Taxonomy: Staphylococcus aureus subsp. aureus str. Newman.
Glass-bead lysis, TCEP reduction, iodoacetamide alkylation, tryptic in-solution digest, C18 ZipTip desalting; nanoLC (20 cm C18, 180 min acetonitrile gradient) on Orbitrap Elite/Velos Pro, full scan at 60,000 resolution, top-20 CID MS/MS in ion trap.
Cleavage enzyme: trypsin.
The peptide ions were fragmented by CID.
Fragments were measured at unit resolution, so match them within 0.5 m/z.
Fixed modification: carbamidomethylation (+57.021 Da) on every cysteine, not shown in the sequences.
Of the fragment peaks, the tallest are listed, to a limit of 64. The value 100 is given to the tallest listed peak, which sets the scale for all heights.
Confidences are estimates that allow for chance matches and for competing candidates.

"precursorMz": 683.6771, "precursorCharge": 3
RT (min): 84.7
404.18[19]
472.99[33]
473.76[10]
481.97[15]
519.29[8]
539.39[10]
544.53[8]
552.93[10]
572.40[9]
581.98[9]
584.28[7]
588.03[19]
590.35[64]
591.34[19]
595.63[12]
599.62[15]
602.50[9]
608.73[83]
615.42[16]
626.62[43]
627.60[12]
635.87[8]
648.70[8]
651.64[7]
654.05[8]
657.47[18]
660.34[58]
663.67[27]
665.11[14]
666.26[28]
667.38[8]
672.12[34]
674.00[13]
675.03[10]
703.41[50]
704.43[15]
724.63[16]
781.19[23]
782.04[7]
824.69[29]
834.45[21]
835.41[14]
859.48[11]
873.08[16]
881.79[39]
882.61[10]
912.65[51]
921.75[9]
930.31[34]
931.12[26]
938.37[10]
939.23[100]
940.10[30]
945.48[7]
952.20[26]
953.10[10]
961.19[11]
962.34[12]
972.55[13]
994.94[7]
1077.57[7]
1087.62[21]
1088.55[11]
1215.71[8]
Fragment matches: 404.18 is y3 | 481.97 is y8^2+ | 519.29 is y4 | 539.39 is y9^2+ | 584.28 is b6-18 | 590.35 is y5 | 591.34 is y5 isotope | 608.73 is b11^2+ | 626.62 is y16^3+ | 660.34 is y11^2+ or y17^3+ | 674.00 is b12^2+ | 703.41 is y6 | 704.43 is y6 isotope | 724.63 is y12^2+ | 781.19 is y13^2+ | 824.69 is y14^2+ | 834.45 is y7 | 835.41 is y7 isotope | 859.48 is b8 | 881.79 is y15^2+ | 939.23 is y16^2+ | 945.48 is y8-17 | 952.20 is b17^2+ | 972.55 is b9 | 1077.57 is y9 | 1087.62 is b10 | 1088.55 is b10 isotope | 1215.71 is b11
Match: ATDNSIKEIDQMIADKEK
Assignment confidence: confident
Precursor error: -0.1 ppm
Explained intensity: 57%
Source protein: Ribosome-recycling factor (frr, A6QGF9)
Residues: 162-179
Species: Staphylococcus aureus
Precursor neutral mass: 2048.009 Da
Order taken from the database: A1-T2, K7-E8, K16-E17